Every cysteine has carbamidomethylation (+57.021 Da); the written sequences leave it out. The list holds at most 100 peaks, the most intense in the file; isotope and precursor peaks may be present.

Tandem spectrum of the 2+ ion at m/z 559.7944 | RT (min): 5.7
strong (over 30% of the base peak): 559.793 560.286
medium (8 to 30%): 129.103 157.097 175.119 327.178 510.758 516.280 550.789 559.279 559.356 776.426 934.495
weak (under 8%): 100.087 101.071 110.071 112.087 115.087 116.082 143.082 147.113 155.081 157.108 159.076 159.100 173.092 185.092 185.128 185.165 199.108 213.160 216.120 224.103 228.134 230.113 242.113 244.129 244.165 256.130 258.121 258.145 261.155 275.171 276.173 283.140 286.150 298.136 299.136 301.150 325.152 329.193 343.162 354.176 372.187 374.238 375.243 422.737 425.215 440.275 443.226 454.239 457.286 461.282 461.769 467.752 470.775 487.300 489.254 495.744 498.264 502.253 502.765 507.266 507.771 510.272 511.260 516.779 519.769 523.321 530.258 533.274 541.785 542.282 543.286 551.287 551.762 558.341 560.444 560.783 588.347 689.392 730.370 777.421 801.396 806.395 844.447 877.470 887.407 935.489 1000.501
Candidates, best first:
1. SPGTSTTPSRK	confident, 99%
Modifications: none | Chemical formula: C45H79N15O18 | Calculated mass: 1117.5728 Da | Precursor error: +1.3 ppm | Matched intensity: 32% | Backbone bonds with an ion: 8 of 10 | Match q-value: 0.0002 | Organism: Marchantia polymorpha | Precursor neutral mass: 1117.574 Da | Residues the ladder does not order: P8-R10
Fragment ions: p^2 = 559.793; y10^2 = 516.280; y1-18 = 129.103; y7 = 776.426; y9 = 934.495; a2 = 157.097; p-18^2 = 550.789; y4 = 487.300; p-18^2 M+1 = 551.287; b2 = 185.092; y6 = 689.392; b3 = 242.113; b4 = 343.162; y8 = 877.470; y10^2 M+1 = 516.779; y5 = 588.347; y1 = 147.113; y9^2 = 467.752; b4-18 = 325.152; y10-18^2 = 507.266; R-17 immonium = 112.087; int(PGT) = 256.130; b3-18 = 224.103; y10-18^2 M+1 = 507.771

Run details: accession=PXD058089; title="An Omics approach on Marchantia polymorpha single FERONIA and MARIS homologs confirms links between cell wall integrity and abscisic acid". Derived from Marchantia polymorpha. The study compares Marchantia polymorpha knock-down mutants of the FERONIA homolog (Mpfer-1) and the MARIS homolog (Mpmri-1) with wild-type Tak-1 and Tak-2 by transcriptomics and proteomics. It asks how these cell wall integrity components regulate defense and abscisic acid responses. Sample details: run type: fraction series; material: thallus with rhizoids; pooled conditions: Tak-1, Tak-2, Mpfer-1, Mpmri-1; extract: strong cation exchange fractionation; fraction: SCX fraction 8. The peptides come from proteins digested with trypsin. Tandem mass spectra were obtained on Q Exactive Plus by means of HCD fragmentation.